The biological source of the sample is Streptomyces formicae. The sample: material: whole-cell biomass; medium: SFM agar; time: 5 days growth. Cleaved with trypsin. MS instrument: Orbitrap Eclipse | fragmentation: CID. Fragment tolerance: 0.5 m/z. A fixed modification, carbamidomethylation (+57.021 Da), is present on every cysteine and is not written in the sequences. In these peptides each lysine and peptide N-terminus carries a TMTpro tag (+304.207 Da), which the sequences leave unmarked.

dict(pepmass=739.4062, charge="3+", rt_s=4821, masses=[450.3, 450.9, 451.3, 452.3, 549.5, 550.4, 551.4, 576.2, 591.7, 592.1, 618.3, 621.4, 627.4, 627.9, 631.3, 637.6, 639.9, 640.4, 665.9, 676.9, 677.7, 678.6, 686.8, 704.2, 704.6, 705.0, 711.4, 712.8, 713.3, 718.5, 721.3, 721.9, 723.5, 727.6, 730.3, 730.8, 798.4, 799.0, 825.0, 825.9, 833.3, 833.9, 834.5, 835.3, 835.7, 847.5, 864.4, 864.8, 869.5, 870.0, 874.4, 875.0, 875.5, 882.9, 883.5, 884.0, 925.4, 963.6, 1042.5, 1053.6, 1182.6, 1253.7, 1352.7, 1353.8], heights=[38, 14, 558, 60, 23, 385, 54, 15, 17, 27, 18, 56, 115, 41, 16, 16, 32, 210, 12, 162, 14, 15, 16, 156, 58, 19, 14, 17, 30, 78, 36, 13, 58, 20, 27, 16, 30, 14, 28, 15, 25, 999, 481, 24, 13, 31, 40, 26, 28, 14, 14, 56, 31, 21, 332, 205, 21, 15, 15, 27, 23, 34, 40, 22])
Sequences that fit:
  SALFN[+0.9840]SGAEAVENAVK (very likely)
Mods: deamidation on N5; Monoisotopic mass: 2215.1982 Da; Precursor error: -0.6 ppm; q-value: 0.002; Neutral mass: 2215.197 Da; Stretches of unproven order: S1-F4, N5-S6, G7-A8, E12-N13
Fragment matches: 451.3: y_1 | 452.3: y_1 isotope | 550.4: y_2 | 551.4: y_2 isotope | 621.4: y_3 | 627.4: b_10++ | 676.9: b_11++ | 718.5: y_4-NH3 | 723.5: b_4 | 798.4: b_13++ | 825.0: b_14-H2O++ | 833.9: b_14++ | 847.5: y_5-NH3 | 864.4: y_5 | 883.5: b_15++ | 925.4: b_6 | 1053.6: b_8 | 1182.6: b_9 | 1253.7: b_10 | 1352.7: b_11 | 1353.8: b_11 isotope